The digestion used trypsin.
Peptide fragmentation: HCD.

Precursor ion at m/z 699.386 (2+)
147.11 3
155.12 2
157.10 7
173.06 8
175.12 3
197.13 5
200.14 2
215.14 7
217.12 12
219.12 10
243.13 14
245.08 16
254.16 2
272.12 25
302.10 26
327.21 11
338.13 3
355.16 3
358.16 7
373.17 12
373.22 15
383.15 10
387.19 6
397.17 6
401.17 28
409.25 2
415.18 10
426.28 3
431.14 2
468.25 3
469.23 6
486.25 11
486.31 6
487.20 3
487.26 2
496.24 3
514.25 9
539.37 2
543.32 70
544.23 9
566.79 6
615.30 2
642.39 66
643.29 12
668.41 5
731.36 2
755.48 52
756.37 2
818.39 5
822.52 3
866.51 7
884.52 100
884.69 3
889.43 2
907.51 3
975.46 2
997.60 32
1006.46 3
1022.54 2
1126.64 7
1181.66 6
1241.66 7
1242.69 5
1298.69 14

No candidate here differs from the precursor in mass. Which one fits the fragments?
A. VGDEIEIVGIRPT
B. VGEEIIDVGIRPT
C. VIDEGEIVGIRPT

Chosen: A (VGDEIEIVGIRPT).

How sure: 0.99
Ion assignments:
  884.52 y8
  543.32 y5
  642.39 y6
  755.48 y7
  997.60 y9
  401.17 b4
  302.10 internal GDE
  272.12 b3
  245.08 internal DE
  373.22 y3
  243.13 internal EI
  1298.69 y12
  217.12 y2
  643.29 b6
  373.17 a4
  327.21 internal GIR
  383.15 b4-H2O
  415.18 internal GDEI
  514.25 b5
  173.06 internal GD
  1126.64 y10
  215.14 internal EI-CO
  1241.66 y11
  157.10 b2
  866.51 y8-H2O
  358.16 internal DEI
  1181.66 b11
  487.20 internal DEIE
  496.24 b5-H2O
  426.28 internal VGIR
  615.30 a6
  254.16 internal RP